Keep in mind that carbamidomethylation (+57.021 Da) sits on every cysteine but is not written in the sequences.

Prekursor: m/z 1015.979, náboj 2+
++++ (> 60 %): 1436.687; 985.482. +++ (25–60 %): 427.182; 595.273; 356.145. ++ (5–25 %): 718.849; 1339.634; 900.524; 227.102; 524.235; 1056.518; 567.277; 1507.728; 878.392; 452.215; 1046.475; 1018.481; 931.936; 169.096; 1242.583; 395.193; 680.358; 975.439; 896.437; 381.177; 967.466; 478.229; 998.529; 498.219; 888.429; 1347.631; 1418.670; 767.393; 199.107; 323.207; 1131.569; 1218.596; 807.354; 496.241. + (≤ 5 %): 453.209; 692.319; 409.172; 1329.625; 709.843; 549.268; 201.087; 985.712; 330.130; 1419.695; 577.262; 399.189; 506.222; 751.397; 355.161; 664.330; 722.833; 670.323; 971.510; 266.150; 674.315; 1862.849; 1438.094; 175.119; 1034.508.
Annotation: 888.429 = y8; 985.482 = y9 +P; 1056.518 = y10 +A; 1242.583 = y12 +GE; 1339.634 = y13 +P; 670.323 = y13^2+; 1436.687 = y14 +P; 718.849 = y14^2+; 1507.728 = y15 +A; 1862.849 = y18 +PEE; 931.936 = y18^2+; 169.096 = b2 +PA; 266.150 = b3 +P; 395.193 = b4 +E; 524.235 = b5 +E; 595.273 = b6 +A; 692.319 = b7 +P; 975.439 = b10 +PGE; 1046.475 = b11 +A; 201.087 = y2-18; 1418.670 = y14-18; 709.843 = y14-18^2+; 506.222 = b5-18; 577.262 = b6-18; 674.315 = b7-18; 496.241 = a5; 567.277 = a6; 664.330 = a7; 1018.481 = a11; 199.107 = PE-28 internal; 227.102 = PE internal; 323.207 = PPK internal; 330.130 = EEA internal; 355.161 = PGEA internal; 356.145 = PEE internal; 381.177 = PPGE internal; 427.182 = APEE internal; 452.215 = PPGEA internal; 549.268 = PPGEAP internal; 680.358 = PPKEDL internal
Potential peptides:
1. PAPEEAPPGEAPPKEDLSEA [99%]
Calculated mass: 2029.9480 Da
Matched intensity: 80%
Cleavages seen: 10 of 19
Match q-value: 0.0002
Organism: Homo sapiens
Precursor neutral mass: 2029.943 Da
Residues the ladder does not order: P1-A2, G9-E10, P13-A20

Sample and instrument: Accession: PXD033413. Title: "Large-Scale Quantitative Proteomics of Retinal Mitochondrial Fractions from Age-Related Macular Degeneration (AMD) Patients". The biological source of the sample is Homo sapiens. The sample: material: retinal pigment epithelium, organelle-enriched fraction; clinical group: no AMD (Minnesota Grading System stage 1). Enzyme: trypsin. Instrument of acquisition: Orbitrap Fusion Lumos.